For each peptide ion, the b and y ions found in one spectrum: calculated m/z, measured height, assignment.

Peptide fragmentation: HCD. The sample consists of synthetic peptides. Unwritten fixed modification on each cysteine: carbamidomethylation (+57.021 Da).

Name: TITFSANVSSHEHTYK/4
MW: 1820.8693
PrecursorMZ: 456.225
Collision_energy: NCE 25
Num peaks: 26
147.113 8 y1
215.139 28 b2
310.176 9 y2
316.187 5 b3
330.154 2 y8³⁺
363.177 3 y9³⁺
401.191 2 y10³⁺
407.696 8 y6²⁺
411.224 10 y3
451.212 17 y7²⁺
494.728 79 y8²⁺
502.904 6 y13³⁺
544.262 31 y9²⁺
548.283 5 y4
550.287 3 b5
601.283 35 y10²⁺
621.324 2 b6
636.802 20 y11²⁺
637.804 5 b12²⁺
677.325 7 y5
680.318 100 y12²⁺
735.367 6 b7
753.852 10 y13²⁺
814.384 7 y6
901.416 5 y7
988.448 15 y8

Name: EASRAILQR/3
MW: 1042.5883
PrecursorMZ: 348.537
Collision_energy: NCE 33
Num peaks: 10
175.119 52 y1
208.634 1 y3²⁺
303.178 48 y2
378.746 3 y6²⁺
416.262 100 y3
422.262 26 y7²⁺
457.780 16 y8²⁺
515.257 2 b5
529.346 9 y4
600.383 12 y5

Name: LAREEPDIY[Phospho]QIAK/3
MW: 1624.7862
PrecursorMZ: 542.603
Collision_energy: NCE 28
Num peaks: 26
147.113 17 y1
185.128 5 b2
218.150 18 y2
300.161 8 b5²⁺
331.234 10 y3
341.230 3 b3
348.687 14 b6²⁺
406.201 27 b7²⁺
408.207 21 y6²⁺
459.293 12 y4
462.743 4 b8²⁺
470.272 6 b4
514.247 48 y8²⁺
584.258 5 b9²⁺
599.315 84 b5
648.287 4 b10²⁺
702.322 100 y5
721.340 12 y11²⁺
756.858 30 y12²⁺
811.394 94 b7
815.406 36 y6
924.479 13 b8
930.433 24 y7
1027.486 9 y8
1167.508 3 b9
1295.567 5 b10

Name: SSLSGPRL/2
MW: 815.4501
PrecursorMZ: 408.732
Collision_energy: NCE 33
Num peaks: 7
175.071 11 b2
288.155 2 b3
385.256 6 y3
442.277 30 y4
529.309 100 y5
642.393 31 y6
729.425 7 y7

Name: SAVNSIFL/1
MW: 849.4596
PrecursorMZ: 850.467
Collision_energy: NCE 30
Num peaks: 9
132.102 37 y1
159.076 23 b2
258.145 33 b3
279.170 37 y2
372.188 52 b4
459.220 90 b5
572.304 100 b6
593.329 37 y5
719.372 81 b7